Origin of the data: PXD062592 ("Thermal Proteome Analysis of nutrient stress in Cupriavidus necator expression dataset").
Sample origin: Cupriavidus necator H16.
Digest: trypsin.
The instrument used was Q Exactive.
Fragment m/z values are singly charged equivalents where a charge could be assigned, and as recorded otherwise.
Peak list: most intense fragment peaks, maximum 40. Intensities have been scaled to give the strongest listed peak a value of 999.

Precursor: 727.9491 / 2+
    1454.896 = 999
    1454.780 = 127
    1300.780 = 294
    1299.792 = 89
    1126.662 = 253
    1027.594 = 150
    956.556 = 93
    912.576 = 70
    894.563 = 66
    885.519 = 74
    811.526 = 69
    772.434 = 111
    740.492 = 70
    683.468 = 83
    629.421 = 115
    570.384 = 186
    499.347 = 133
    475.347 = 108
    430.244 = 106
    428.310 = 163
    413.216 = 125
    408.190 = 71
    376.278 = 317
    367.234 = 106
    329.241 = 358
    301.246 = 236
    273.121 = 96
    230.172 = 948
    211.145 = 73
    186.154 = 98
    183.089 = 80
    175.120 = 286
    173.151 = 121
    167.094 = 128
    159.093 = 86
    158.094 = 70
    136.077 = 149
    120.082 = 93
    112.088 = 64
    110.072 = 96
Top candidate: (+229.16)-VVAALGATIPASR (99%)
Mods: a TMT 6/10/11-plex tag on the N-terminus
Formula: C62[13C]4H116N17[15N]O18
Calculated mass: 1453.8820 Da
Mass error: +1.2 ppm
Explained intensity: 68%
Bond coverage: 10 of 12
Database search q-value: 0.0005
From protein: IclR family transcriptional regulator (H16_B0747, Q0K380)
Location: 236-248
Taxon: Cupriavidus necator
Measured neutral mass: 1453.884 Da
Residues whose order the peaks leave open: P10-S12
Assignments:
    1454.896 = 999 = prec+
    1454.780 = 127 = ?
    1300.780 = 294 = ?
    1299.792 = 89 = ?
    1126.662 = 253 = y12+
    1027.594 = 150 = y11+
    956.556 = 93 = y10+
    912.576 = 70 = b8+
    894.563 = 66 = b8-H2O+
    885.519 = 74 = y9+
    811.526 = 69 = b7+
    772.434 = 111 = y8+
    740.492 = 70 = b6+
    683.468 = 83 = b5+
    629.421 = 115 = ?
    570.384 = 186 = b4+
    499.347 = 133 = b3+
    475.347 = 108 = ?
    430.244 = 106 = y4+
    428.310 = 163 = b2+
    413.216 = 125 = y4-NH3+
    408.190 = 71 = ?
    376.278 = 317 = ?
    367.234 = 106 = ?
    329.241 = 358 = b1+
    301.246 = 236 = a1+
    273.121 = 96 = ?
    230.172 = 948 = tag ion
    211.145 = 73 = ?
    186.154 = 98 = ?
    183.089 = 80 = ?
    175.120 = 286 = y1+
    173.151 = 121 = ?
    167.094 = 128 = ?
    159.093 = 86 = ?
    158.094 = 70 = y1-NH3+
    136.077 = 149 = ?
    120.082 = 93 = ?
    112.088 = 64 = immonium R-NH3
    110.072 = 96 = ?